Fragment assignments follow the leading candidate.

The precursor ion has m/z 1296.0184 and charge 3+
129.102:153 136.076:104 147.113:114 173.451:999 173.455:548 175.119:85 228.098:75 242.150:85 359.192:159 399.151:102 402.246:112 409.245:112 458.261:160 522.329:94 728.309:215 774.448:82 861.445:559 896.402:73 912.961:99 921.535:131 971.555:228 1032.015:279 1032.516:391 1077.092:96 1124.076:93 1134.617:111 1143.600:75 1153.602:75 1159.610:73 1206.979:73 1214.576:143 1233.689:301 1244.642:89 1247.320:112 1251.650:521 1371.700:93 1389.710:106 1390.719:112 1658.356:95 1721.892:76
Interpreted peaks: 147.11 (y1); 409.25 (y3); 522.33 (y4); 1032.02 (y17(2+)); 1124.08 (y19(2+)); 1244.64 (y22(2+)); 1658.36 (y29(2+)); 359.19 (b4); 458.26 (b5); 129.10 (y1-H2O); 228.10 (b3-H2O); 136.08 (imm. Y); 1032.52 (y17(2+) iso1)
Top candidate: SSAIVLN[Deamidated]EKLENVGALALPSSFEEIHSHNLYLYVK (toss-up) / SSAIVLNEKLEN[Deamidated]VGALALPSSFEEIHSHNLYLYVK (long shot) / SSAIVLNEKLENVGALALPSSFEEIHSHNLYLYVK isolated at M+1 (long shot)
Protein: Large ribosomal subunit protein uL4 (rplD, A0AA86DZ38); Location: 2-36; Taxon: Sulfurospirillum multivorans; Measured neutral mass: 3885.033 Da

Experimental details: The study covers Sulfurospirillum multivorans and Sulfurospirillum cavolei NBRC 109482. Conditions of this sample: material: cells; extract: crude extract, short SDS gel cleanup. Digestion protease: trypsin. Tandem mass spectra were obtained on Orbitrap Fusion by means of HCD fragmentation.